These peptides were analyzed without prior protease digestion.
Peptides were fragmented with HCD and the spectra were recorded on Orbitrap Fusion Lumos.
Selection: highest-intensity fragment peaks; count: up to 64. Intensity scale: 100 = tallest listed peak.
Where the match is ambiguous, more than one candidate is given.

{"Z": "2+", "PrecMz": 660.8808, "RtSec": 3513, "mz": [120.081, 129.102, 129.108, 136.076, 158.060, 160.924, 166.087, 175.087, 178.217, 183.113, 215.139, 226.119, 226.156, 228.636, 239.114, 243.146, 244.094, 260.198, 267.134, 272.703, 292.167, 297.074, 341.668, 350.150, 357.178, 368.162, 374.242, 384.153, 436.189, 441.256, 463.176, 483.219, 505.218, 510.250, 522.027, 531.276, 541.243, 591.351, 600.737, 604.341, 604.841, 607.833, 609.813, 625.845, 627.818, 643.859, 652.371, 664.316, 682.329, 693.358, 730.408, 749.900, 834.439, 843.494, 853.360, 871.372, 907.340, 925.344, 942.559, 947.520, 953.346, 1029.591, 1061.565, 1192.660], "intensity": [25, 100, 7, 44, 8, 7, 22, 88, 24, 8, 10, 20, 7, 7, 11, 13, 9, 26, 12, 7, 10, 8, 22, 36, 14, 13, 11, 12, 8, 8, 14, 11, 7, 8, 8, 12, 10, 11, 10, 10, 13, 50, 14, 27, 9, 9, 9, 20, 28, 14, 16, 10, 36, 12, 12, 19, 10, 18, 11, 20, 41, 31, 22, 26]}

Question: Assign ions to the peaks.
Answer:
m/z 260.198: y2
m/z 374.242: y3
m/z 730.408: y6
m/z 843.494: y7
m/z 942.559: y8
m/z 1029.591: y9
m/z 1192.660: y10
m/z 292.167: b2
m/z 591.351: b5
m/z 834.439: b7
m/z 947.520: b8
m/z 1061.565: b9
m/z 652.371: prec-NH3++
m/z 357.178: int INE
m/z 136.076: Y immonium

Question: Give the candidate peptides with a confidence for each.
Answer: KYSVINEINKI (near certain)

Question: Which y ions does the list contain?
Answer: y2, y3, y6, y7, y8, y9 and y10.

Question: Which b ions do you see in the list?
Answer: b2, b5, b7, b8 and b9.

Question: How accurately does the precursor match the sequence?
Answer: The calculated m/z is 660.8797, so the error is +1.6 ppm.

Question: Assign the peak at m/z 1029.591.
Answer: m/z 1029.591 corresponds to y9, i.e. the last 9 residues (SVINEINKI), charge 1+.